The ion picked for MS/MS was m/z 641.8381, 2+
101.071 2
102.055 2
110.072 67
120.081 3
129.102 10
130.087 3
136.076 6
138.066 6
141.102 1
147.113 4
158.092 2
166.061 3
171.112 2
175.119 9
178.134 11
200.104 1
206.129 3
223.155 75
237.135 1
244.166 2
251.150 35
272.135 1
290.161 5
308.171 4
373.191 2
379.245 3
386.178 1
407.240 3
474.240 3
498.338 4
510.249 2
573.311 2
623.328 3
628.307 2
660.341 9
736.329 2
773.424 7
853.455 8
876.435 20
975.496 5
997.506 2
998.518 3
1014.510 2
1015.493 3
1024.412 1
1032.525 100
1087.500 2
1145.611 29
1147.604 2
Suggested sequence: HIGVCISVANNR
Est. probability: 75%
Also possible: HLGVCISVANNR (prob. 25%)
Annotated peaks (first sequence):
mz,ion
110.072,imm. H
158.092,y1-NH3
171.112,int IG
175.119,y1
223.155,a2
251.150,b2
272.135,y2-NH3
290.161,b3-H2O
308.171,b3
373.191,int IGVC
379.245,a4
386.178,y3-NH3
407.240,b4
474.240,y4
510.249,b5
573.311,y5
623.328,b6
660.341,y6
773.424,y7
876.435,y8
975.496,y9
1014.510,y10-H2O
1015.493,y10-NH3
1032.525,y10
1145.611,y11

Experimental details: In terms of species, the sample is from Homo sapiens. Sample details: strain: MCF7; material: whole cell lysate; extract: affinity pull-down on immobilised UNC0965 (biotinylated UNC0638). Proteolysis: trypsin. Measurements were performed with Q Exactive as the instrument. Fragment peaks have been charge-reduced to 1+ wherever their charge could be determined.